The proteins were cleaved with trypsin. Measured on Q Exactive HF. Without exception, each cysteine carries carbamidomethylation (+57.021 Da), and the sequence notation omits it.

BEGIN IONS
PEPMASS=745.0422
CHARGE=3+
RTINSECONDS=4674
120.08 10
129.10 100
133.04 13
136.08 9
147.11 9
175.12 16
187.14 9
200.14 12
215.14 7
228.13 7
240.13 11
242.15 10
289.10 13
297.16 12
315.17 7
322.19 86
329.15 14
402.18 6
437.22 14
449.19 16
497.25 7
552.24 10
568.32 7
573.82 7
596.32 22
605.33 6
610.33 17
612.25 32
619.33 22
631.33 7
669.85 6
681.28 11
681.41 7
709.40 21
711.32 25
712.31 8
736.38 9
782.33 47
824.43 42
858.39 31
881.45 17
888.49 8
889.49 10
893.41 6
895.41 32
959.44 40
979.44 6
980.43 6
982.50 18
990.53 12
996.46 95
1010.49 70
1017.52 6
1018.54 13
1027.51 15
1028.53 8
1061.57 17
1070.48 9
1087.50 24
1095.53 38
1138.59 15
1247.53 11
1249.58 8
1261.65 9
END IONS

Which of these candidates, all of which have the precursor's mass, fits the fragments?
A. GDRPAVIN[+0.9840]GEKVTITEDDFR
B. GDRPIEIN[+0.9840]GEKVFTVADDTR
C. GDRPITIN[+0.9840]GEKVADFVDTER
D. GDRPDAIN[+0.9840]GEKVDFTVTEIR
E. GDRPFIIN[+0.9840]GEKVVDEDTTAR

Option A. Matches (b and y ions) = 19 for A, 2 for B, 2 for C, 2 for D and 2 for E.

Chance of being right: 99%
Peak assignments:
| m/z | ion |
|---|---|
| 175.12 | y1 |
| 322.19 | y2 |
| 437.22 | y3 |
| 552.24 | y4 |
| 681.28 | y5 |
| 782.33 | y6 |
| 895.41 | y7 |
| 996.46 | y8 |
| 1095.53 | y9 |
| 329.15 | b3 |
| 497.25 | b5 |
| 596.32 | b6 |
| 709.40 | b7 |
| 824.43 | b8 |
| 881.45 | b9 |
| 1010.49 | b10 |
| 1138.59 | b11 |
| 619.33 | b12²⁺ |
| 669.85 | b13²⁺ |
| 979.44 | y8-NH3 |
| 610.33 | b12-H2O²⁺ |
| 568.32 | a6 |
| 681.41 | a7 |
| 982.50 | a10 |
| 187.14 | int. TI-CO |
| 215.14 | int. TI |
| 297.16 | int. GEK-H2O |
| 315.17 | int. GEK |
| 120.08 | imm F |